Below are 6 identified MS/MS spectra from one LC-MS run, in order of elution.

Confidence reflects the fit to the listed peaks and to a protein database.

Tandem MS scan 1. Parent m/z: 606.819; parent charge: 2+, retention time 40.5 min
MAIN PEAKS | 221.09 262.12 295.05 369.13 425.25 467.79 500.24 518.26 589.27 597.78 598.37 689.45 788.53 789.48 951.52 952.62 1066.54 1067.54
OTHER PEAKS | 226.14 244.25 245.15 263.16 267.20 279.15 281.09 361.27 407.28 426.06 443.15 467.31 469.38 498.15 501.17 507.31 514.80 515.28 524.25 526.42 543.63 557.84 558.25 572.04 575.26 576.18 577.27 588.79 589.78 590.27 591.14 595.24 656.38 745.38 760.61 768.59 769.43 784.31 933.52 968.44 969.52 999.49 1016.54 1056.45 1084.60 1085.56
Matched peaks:
262.12,y2
425.25,y3
524.25,y4
1056.45,y9
469.38,b4
526.42,b5
689.45,b6
788.53,b7
951.52,b8
1066.54,b9
244.25,y2-H2O
245.15,y2-NH3
407.28,y3-H2O
507.31,y4-NH3
267.20,b2-H2O
933.52,b8-H2O
597.78,precursor-H2O++
426.06,y3 13C
789.48,b7 13C
952.62,b8 13C
1067.54,b9 13C
First choice: RQALGYVYDK
Match confidence: very strong
Modifications: none; Backbone bonds with an ion: 7 of 9; Protein's organism: Prymnesium parvum

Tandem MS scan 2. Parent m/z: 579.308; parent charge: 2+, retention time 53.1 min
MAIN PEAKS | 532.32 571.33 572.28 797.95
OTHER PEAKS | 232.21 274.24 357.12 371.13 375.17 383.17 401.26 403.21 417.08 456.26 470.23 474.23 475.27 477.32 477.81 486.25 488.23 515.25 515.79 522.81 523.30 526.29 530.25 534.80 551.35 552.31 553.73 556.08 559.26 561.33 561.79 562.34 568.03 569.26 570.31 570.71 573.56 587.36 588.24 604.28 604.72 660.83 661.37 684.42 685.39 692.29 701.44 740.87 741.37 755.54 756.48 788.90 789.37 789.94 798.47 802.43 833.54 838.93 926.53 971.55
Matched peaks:
232.21,y2
571.33,y5
755.54,y7
971.55,y9
486.25,y9++
274.24,b3
403.21,b4
587.36,b6
926.53,b9
477.32,y9-H2O++
569.26,b6-H2O
375.17,a4
474.23,y4 or b5
684.42,y6 or b7
572.28,y5 13C
588.24,b6 13C
756.48,y7 13C
First choice: VSSEAIPLEGR
Match confidence: very strong
Modifications: none; Backbone bonds with an ion: 5 of 10; Protein's organism: Prymnesium parvum

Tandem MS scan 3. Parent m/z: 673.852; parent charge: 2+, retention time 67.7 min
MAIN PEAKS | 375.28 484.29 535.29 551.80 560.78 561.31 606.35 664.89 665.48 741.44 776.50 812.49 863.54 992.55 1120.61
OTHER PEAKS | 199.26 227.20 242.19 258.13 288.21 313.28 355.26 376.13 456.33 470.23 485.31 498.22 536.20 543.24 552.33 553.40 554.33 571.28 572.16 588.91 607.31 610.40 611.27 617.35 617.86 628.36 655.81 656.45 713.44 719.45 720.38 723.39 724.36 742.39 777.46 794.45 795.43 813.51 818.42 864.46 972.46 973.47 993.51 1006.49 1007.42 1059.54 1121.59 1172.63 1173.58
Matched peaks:
288.21,y2
375.28,y3
535.29,y4
606.35,y5
719.45,y6
776.50,y7
863.54,y8
992.55,y9
1120.61,y10
560.78,y10++
617.35,y11++
227.20,b2
355.26,b3
484.29,b4
571.28,b5
628.36,b6
741.44,b7
812.49,b8
972.46,b9
1059.54,b10
1172.63,b11
551.80,y10-H2O++
610.40,b6-H2O
611.27,b6-NH3
723.39,b7-H2O
724.36,b7-NH3
794.45,b8-H2O
795.43,b8-NH3
199.26,a2
456.33,a4
713.44,a7
664.89,precursor-H2O++
376.13,y3 13C
485.31,b4 13C
536.20,y4 13C
572.16,b5 13C
607.31,y5 13C
720.38,y6 13C
742.39,b7 13C
777.46,y7 13C
813.51,b8 13C
864.46,y8 13C
973.47,b9 13C
993.51,y9 13C
1121.59,y10 13C
1173.58,b11 13C
First choice: ILQESGIAC[Carbamidomethyl]SLR
Match confidence: very strong
Modifications: carbamidomethylation on C9; Backbone bonds with an ion: 11 of 11; Protein's organism: Prymnesium parvum

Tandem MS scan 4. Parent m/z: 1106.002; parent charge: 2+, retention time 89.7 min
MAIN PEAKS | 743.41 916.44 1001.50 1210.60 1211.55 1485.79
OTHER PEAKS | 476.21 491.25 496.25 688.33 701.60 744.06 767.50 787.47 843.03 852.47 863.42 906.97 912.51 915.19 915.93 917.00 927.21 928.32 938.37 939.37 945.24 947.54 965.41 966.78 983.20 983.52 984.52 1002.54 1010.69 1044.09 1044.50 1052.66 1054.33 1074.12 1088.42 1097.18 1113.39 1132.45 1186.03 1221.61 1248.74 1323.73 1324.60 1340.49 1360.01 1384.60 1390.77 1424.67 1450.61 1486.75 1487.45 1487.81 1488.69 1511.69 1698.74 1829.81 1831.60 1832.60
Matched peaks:
491.25,y4
767.50,y6
1113.39,y9
1210.60,y10
1323.73,y11
1424.67,y12
1511.69,y13
906.97,y16++
787.47,b8
1001.50,b10
496.25,b5-H2O
983.52,b10-H2O
1097.18,precursor-H2O++
984.52,b10-H2O 13C
1002.54,b10 13C
1211.55,y10 13C
1324.60,y11 13C
First choice: EVVADGESTLPGEC[Carbamidomethyl]YIAMNR
Match confidence: strong
Modifications: carbamidomethylation on C14; Backbone bonds with an ion: 8 of 19; Protein's organism: Prymnesium parvum

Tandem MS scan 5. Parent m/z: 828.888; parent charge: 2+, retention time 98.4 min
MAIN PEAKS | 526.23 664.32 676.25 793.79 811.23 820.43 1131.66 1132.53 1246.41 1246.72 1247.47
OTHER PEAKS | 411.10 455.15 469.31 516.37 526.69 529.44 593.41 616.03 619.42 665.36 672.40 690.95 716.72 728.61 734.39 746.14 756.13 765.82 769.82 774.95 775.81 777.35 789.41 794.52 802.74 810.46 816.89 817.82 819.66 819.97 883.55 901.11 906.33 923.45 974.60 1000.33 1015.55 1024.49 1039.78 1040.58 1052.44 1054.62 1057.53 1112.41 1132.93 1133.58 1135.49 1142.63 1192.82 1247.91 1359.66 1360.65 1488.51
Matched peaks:
593.41,y5
664.32,y6
777.35,y7
1131.66,y10
1246.72,y11
1359.66,y12
1488.51,y13
411.10,b4
526.23,b5
1135.49,b11
734.39,b7-H2O
819.97,precursor-H2O++
665.36,y6 13C
1132.53,y10 13C
1360.65,y12 13C
First choice: APELDPEQIAADMEK
Match confidence: very strong
Modifications: none; Backbone bonds with an ion: 8 of 14; Protein's organism: Prymnesium parvum

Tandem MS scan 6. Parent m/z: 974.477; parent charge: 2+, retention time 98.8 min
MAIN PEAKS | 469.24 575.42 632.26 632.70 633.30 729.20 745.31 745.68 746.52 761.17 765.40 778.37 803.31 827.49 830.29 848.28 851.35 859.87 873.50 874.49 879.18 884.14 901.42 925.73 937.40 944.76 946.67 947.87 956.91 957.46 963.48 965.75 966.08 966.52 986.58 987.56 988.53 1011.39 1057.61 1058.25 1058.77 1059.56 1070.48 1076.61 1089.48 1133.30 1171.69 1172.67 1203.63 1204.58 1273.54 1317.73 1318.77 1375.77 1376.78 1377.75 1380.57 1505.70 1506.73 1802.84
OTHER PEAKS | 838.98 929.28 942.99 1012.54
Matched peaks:
575.42,y5
632.26,y6
745.31,y7
873.50,y8
986.58,y9
1057.61,y10
1171.69,y11
1318.77,y12
1375.77,y13
859.87,y16++
1203.63,b11
874.49,b8-NH3
965.75,precursor-H2O++
1172.67,y11 13C
First choice: TENVEGFNALQLGGGWQK
Match confidence: very strong
Modifications: none; Backbone bonds with an ion: 10 of 17; Protein's organism: Prymnesium parvum

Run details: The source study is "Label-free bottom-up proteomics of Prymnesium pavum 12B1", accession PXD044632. The sample comes from Prymnesium parvum. The enzyme used for digestion was trypsin. Fragmentation was carried out by CID, with Orbitrap Fusion as the instrument. Fragments were measured at unit resolution, so match them within 0.5 m/z.